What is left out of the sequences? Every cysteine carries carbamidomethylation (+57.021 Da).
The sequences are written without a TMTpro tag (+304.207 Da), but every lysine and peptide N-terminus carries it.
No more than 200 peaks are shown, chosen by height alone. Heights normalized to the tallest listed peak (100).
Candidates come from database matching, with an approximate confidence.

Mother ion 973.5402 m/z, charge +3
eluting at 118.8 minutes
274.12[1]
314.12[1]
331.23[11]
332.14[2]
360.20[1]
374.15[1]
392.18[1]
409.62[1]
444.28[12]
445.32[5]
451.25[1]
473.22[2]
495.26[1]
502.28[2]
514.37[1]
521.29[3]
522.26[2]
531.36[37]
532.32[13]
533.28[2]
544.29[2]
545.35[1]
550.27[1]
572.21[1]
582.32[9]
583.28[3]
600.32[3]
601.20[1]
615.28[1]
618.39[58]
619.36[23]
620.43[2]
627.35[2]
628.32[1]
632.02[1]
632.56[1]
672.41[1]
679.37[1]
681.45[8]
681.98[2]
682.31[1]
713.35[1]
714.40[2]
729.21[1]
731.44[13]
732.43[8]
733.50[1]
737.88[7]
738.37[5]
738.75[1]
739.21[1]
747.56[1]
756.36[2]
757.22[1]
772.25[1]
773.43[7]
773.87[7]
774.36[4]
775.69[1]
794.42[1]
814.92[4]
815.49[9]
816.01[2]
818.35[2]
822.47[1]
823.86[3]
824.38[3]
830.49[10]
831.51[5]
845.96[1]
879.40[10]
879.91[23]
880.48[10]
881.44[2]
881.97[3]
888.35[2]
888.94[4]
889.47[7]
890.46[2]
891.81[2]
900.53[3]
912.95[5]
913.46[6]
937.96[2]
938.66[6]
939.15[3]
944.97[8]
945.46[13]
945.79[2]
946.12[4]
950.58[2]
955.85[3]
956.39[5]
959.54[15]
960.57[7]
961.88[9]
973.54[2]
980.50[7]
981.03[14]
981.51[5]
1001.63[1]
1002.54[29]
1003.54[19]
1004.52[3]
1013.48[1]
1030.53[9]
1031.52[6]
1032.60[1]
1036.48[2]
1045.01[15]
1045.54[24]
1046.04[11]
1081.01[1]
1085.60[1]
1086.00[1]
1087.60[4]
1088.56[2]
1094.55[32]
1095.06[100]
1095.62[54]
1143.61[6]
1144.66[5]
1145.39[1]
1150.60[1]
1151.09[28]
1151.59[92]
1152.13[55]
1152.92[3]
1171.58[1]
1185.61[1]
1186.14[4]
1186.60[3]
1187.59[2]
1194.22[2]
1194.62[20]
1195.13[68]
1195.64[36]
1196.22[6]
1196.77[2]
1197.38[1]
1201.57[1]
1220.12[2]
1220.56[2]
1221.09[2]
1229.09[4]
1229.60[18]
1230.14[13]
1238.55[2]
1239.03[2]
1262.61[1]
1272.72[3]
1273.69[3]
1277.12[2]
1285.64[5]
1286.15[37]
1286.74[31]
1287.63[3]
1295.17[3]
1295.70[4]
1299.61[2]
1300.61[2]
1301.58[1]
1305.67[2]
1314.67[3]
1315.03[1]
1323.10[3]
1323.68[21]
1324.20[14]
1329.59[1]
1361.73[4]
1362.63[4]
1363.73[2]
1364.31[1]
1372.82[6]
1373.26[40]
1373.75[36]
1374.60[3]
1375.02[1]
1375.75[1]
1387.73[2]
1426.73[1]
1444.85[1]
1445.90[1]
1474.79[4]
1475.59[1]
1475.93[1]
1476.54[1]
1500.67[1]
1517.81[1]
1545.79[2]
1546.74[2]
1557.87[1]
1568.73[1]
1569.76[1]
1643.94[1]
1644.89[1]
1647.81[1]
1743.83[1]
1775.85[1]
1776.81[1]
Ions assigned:
331.23,y3 +GVR
444.28,y4 +L
531.36,y5 +S
731.44,y7 +LS
830.49,y8 +V
959.54,y9 +E
1030.53,y10 +A
1143.61,y11 +L
1272.72,y12 +E
1373.75,y13 +T
521.29,b2 +SE
889.47,b6
1002.54,b7 +L
1361.73,b10 +PYV
681.45,b10(2+)
1474.79,b11 +L
773.43,b12(2+) +A
945.46,b15(2+) +TEL
981.03,b16(2+) +A
1045.54,b17(2+) +E
1095.06,b18(2+) +V
1195.13,b20(2+) +LS
1323.68,b23(2+) +SLG
1372.82,b24(2+) +V
814.92,b13-H2O(2+)
879.40,b14-H2O(2+)
618.39,y6 or b3
1151.09,y22(2+) or b19(2+)
532.32,y5 13C
831.51,y8 13C
890.46,b6 13C
960.57,y9 13C
1003.54,b7 13C
1031.52,y10 13C
1144.66,y11 13C
1362.63,b10 13C
1374.60,y13 13C
1475.59,b11 13C
Candidate: SEPEAALPYVLATELAEVLSSLGVR, 0.99
Modified residues: only the fixed ones
Calculated monoisotopic mass: 2917.5973 Da
Precursor error: +0.5 ppm
Intensity explained: 42%
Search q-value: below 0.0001
Neutral mass: 2917.599 Da

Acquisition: The sample material stems from Streptomyces formicae. Sample conditions: material: whole-cell biomass; medium: SFM agar; time: 5 days growth. Digestion: trypsin. Acquisition details: instrument Orbitrap Eclipse, fragmentation CID. Expect fragment mass errors of up to 0.5 m/z.